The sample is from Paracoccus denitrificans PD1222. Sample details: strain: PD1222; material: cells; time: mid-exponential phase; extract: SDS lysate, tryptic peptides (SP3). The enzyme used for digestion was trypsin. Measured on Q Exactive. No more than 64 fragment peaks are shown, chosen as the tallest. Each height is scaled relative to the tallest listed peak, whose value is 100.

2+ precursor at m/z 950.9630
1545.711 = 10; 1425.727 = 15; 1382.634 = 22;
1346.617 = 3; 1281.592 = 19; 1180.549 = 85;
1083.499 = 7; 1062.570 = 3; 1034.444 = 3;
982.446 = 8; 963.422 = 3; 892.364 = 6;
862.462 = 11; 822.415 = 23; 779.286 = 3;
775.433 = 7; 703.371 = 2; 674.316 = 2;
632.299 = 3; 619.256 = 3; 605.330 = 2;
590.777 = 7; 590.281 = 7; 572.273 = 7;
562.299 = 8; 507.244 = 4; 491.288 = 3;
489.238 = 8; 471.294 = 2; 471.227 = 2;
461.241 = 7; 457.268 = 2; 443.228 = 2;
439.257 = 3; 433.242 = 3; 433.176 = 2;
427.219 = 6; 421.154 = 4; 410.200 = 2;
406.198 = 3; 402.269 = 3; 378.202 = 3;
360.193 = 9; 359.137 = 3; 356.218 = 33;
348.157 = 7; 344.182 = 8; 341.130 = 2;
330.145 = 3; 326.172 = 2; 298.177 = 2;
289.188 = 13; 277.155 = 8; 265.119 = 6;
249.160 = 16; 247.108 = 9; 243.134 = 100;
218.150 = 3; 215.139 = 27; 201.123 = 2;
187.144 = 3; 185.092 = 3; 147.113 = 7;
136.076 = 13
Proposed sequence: IEIYTTPTC(cam)PYC(cam)IAAK
Match confidence: 99%
Elemental formula: C85H133N19O26S2 | Calculated monoisotopic mass: 1899.9111 Da | Precursor error: +0.2 ppm | Matched intensity: 77% | Backbone bonds with an ion: 13 of 15 | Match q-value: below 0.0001 | Neutral mass: 1899.911 Da | Residues whose order the peaks leave open: I1-E2, P10-Y11
Peak annotations: y1+ = 147.11, y2+ = 218.15, y3+ = 289.19, y4+ = 402.27, y5+ = 562.30, y7+ = 822.42, y8+ = 982.45, y9+ = 1083.50, y10+ = 1180.55, y10++ = 590.78, y11+ = 1281.59, y12+ = 1382.63, y13+ = 1545.71, b2+ = 243.13, b3+ = 356.22, y2-NH3+ = 201.12, y11-H2O++ = 632.30, b6-H2O+ = 703.37, a2+ = 215.14, internal YT-H2O = 247.11, internal IY-CO = 249.16, internal YT = 265.12, internal IY = 277.16, internal PTC(cam)-H2O = 341.13, internal PTC(cam) = 359.14, internal IYT-H2O = 360.19, internal IYT = 378.20, internal EIY = 406.20, internal C(cam)PY = 421.15, internal EIYT = 507.24, internal PTC(cam)PY = 619.26, internal PTC(cam)PYC(cam) = 779.29, imm. Y = 136.08